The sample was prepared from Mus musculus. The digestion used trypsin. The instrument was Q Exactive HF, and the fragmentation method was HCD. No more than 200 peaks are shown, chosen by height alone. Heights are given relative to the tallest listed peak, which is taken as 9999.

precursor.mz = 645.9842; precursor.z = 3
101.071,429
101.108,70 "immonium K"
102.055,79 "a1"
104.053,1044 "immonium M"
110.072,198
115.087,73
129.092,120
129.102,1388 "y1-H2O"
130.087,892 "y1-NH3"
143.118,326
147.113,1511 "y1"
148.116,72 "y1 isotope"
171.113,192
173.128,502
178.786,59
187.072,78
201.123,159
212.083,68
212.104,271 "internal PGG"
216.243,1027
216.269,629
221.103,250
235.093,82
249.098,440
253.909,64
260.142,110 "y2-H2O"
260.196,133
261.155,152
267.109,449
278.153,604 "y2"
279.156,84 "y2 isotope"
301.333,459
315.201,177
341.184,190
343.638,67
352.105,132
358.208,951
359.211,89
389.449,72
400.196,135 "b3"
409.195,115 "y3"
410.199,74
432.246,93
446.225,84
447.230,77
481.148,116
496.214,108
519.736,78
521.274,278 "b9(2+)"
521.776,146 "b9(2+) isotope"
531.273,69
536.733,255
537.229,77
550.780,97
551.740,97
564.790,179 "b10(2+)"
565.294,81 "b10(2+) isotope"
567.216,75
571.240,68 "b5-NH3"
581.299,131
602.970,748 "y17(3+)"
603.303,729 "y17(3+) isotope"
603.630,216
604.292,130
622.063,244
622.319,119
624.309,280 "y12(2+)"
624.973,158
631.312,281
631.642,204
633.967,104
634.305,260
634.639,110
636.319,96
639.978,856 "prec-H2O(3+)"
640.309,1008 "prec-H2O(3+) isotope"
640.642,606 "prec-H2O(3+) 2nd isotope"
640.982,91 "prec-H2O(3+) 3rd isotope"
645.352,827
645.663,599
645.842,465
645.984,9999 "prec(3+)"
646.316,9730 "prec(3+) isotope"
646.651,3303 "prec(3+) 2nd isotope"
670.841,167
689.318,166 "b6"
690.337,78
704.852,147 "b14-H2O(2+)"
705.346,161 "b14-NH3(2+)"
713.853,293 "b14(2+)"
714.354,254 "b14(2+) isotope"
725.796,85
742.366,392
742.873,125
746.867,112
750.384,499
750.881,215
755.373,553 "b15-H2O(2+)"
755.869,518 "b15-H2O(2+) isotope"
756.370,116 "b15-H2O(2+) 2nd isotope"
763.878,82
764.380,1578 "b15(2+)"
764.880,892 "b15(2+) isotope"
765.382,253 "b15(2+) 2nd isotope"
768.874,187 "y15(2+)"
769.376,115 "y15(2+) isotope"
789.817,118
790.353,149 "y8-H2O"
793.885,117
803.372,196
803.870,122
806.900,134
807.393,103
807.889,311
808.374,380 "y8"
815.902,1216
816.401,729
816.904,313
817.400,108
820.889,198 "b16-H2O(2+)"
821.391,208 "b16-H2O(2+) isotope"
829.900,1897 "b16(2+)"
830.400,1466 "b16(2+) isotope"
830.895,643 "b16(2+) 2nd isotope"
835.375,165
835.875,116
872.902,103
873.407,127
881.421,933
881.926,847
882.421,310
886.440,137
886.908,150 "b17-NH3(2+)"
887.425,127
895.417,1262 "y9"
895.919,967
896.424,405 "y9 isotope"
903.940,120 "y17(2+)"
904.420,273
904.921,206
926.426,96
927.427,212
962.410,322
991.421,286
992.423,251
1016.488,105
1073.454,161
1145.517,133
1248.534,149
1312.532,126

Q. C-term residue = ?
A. K, that is, lysine.

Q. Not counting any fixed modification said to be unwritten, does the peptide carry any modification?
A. No.

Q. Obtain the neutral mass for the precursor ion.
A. The expression (m/z − 1.00728) × 3 evaluates to 1934.931 Da.

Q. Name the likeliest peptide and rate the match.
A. ENRTSTPVRSPGGSTMMK
Conf.: 0.99